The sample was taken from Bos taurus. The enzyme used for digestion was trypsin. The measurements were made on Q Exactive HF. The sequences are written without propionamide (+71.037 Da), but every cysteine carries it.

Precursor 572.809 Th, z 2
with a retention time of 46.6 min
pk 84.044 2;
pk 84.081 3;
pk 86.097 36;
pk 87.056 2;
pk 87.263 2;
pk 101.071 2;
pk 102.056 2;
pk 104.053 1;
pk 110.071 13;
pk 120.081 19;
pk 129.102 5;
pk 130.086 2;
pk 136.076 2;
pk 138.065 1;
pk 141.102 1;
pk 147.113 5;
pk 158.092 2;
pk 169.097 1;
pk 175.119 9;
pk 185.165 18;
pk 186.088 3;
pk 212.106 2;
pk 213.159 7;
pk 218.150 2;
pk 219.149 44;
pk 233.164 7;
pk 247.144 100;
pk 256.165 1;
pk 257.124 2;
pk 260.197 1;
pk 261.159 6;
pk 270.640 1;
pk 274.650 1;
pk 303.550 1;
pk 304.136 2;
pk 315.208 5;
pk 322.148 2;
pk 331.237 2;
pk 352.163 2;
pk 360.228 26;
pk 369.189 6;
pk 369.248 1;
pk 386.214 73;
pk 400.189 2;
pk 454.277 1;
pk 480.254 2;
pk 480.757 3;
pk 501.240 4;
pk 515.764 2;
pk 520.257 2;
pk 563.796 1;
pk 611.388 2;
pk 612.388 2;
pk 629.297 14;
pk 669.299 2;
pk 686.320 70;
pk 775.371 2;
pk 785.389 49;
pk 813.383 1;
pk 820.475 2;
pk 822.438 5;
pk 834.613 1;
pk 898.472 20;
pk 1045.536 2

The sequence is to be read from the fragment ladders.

The precursor at m/z 572.809, charge 2+, has a neutral mass of 1143.603 Da.

Reading the y ions from the C-terminus, with water plus a proton (19.018) as the start:
y1 175.119: +156.101 = R
y3 386.214: +211.095 = a gap consistent with N + P
y4 501.240: +115.026 = D
y? 629.297: +128.057 = a gap consistent with Q, or A + G
y? 686.320: +57.023 = G
y? 785.389: +99.069 = V
y? 898.472: +113.083 = L/I
y? 1045.536: +147.064 = F
Step from the last y ion to MH+: 99.07 = V

b-ion ladder, read starting at the N-terminus, from a single proton (1.007):
b2 247.144: +246.137 = a gap consistent with F + V
b3 360.228: +113.084 = L/I

These steps get as far as VFLVG{128.057}D{211.095}R, leaving the gaps open. L is written for L/I.

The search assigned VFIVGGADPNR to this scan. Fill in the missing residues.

- GA: calculated 128.059, observed 128.057
- PN: calculated 211.096, observed 211.095
Its calculated mass is 1143.604 Da, and the precursor gives 1143.603.

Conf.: secure, 99%
Fragment ions: 86.097 -> immonium L/I; 87.056 -> immonium N; 120.081 -> immonium F; 158.092 -> y1-NH3; 175.119 -> y1; 185.165 -> IV-CO internal; 186.088 -> GGA internal; 213.159 -> IV internal; 219.149 -> a2; 233.164 -> FI-CO internal; 247.144 -> b2; 261.159 -> FI internal; 360.228 -> b3; 369.189 -> y3-NH3; 386.214 -> y3; 501.240 -> y4; 629.297 -> y6; 669.299 -> y7-NH3; 686.320 -> y7; 785.389 -> y8; 898.472 -> y9; 1045.536 -> y10